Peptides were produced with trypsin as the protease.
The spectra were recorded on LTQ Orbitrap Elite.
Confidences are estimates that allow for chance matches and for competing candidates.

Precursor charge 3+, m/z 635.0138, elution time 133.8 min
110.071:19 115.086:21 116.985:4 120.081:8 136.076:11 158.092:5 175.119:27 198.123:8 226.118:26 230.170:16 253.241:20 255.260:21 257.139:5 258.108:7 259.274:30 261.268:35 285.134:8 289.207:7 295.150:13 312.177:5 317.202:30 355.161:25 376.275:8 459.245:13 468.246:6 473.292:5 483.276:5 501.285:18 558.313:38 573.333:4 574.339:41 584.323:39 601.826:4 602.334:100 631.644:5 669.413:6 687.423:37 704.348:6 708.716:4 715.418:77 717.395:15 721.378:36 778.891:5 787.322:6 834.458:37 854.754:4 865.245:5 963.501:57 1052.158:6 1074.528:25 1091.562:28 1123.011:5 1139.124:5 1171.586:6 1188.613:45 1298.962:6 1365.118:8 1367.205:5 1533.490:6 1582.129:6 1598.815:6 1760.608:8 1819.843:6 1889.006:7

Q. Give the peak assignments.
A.
602.334  b4
715.418  b5
963.501  y7
1188.613  y9
574.339  a4
584.323  b4-H2O
558.313  y4
834.458  y6
687.423  a5
721.378  y5
317.202  b1
1091.562  y8
175.119  y1
226.118  int PQ
1074.528  y8-NH3
355.161  int PQE
110.071  immonium H
501.285  b3
230.170  tag ion
295.150  y2-NH3
459.245  y3
136.076  immonium Y
285.134  int FH
198.123  int PQ-CO
120.081  immonium F
289.207  a1
258.108  int QE
1171.586  y9-NH3
468.246  int LPQE
704.348  y5-NH3
257.139  int FH-CO
483.276  b3-H2O
473.292  a3
158.092  y1-NH3
312.177  y2

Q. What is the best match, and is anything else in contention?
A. [TMT6plex]-SPSTLPQELYVFHR - 0.99

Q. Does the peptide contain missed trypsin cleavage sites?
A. Missed cleavages: none.